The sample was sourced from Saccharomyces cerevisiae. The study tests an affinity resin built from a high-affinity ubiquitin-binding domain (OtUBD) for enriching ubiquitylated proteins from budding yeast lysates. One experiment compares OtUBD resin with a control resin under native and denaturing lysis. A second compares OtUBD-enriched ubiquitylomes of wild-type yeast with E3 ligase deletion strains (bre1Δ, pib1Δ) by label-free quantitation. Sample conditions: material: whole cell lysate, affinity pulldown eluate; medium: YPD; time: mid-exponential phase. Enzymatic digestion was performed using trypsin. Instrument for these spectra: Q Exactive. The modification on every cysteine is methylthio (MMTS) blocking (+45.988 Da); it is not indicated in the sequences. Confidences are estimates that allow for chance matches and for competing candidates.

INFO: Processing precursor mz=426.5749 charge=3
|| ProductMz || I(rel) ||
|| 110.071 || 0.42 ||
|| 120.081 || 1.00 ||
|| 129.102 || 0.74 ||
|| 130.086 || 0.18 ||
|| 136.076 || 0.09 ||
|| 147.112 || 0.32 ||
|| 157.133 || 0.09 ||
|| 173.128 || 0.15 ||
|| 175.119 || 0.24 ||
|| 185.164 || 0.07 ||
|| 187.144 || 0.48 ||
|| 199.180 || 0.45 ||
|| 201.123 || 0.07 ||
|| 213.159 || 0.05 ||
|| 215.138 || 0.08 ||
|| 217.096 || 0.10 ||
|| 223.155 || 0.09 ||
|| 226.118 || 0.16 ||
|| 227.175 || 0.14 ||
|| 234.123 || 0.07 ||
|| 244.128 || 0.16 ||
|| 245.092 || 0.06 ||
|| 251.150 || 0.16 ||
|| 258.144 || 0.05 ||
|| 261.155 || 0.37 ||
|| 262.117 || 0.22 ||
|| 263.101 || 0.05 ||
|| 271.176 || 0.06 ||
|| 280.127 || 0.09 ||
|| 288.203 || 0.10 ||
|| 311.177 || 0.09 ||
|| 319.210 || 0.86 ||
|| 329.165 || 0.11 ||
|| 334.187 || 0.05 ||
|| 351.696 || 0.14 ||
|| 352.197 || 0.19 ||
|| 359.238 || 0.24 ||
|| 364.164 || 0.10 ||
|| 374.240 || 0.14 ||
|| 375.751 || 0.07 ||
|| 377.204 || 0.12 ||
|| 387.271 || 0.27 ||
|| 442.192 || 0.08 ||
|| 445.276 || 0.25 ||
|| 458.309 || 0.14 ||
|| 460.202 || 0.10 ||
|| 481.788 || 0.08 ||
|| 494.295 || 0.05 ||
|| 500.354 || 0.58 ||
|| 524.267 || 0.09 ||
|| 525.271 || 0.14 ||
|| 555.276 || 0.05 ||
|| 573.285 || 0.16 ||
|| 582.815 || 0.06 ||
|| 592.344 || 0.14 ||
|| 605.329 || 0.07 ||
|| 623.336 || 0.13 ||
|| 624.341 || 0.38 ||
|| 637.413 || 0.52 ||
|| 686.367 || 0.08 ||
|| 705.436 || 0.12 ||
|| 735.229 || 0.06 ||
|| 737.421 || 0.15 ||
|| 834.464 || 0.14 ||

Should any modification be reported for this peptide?
Modifications to report: none.

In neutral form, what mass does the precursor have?
Evaluating 3 × (m/z − 1.00728) gives 1276.703 Da.

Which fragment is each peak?
147.112 (y1) | 261.155 (y2) | 374.240 (y3) | 445.276 (y4) | 592.344 (y5) | 834.464 (y7) | 481.788 (y8++) | 582.815 (y10++) | 201.123 (b2) | 573.285 (b5) | 686.367 (b6) | 129.102 (y1-H2O) | 130.086 (y1-NH3) | 244.128 (y2-NH3) | 555.276 (b5-H2O) | 173.128 (a2) | 460.202 (internal SDKE) | 120.081 (F immonium)

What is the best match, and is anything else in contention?
LSDKELFAINK
Posterior probability: 0.99

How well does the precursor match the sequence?
The m/z should be 426.5748 in theory, so the error is +0.1 ppm.

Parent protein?
V-type proton ATPase subunit B (VMA2, P16140), residues 3 to 13.

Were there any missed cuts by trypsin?
Missed cleavages: 1; C-terminal to K4.

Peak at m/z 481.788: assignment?
m/z 481.788 is y8++: the last 8 residues (KELFAINK), charge 2+.